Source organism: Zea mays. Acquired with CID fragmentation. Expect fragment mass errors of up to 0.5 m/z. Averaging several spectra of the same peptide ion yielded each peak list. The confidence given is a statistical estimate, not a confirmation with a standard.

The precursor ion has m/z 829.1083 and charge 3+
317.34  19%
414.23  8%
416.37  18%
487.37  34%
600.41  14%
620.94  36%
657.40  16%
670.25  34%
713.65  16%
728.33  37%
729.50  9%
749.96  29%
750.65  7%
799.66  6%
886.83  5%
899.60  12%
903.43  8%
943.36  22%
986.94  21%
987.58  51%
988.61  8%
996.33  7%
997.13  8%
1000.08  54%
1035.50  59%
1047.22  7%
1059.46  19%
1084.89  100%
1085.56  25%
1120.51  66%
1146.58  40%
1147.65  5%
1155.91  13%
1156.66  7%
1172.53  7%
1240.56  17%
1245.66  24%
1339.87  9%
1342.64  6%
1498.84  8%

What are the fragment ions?
317.34 (y3), 416.37 (y4), 487.37 (y5), 600.41 (y6), 713.65 (y7), 899.60 (y9), 1059.46 (y10), 1146.58 (y11), 1245.66 (y12), 1498.84 (y15), 749.96 (y15^2), 657.40 (b4), 728.33 (b5), 987.58 (b7), 1240.56 (b10), 620.94 (b10^2), 1339.87 (b11), 670.25 (b11^2), 886.83 (b15^2), 943.36 (b16^2), 1000.08 (b17^2), 1035.50 (b18^2), 1085.56 (b19^2), 1120.51 (b20^2), 799.66 (a6), 729.50 (b5 iso1), 988.61 (b7 iso1), 1147.65 (y11 iso1)

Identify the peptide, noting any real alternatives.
{"[+229.1629]-AQVEAVC[+57.0215]PGVVSC[+57.0215]ADILAVAAR": 0.99}

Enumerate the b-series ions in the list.
b4, b5, b7, b10, b11, b15, b16, b17, b18, b19 and b20.

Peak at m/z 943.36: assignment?
That's b16^2 at m/z 943.36, in other words the first 16 residues (AQVEAVCPGVVSCADI), charge 2+.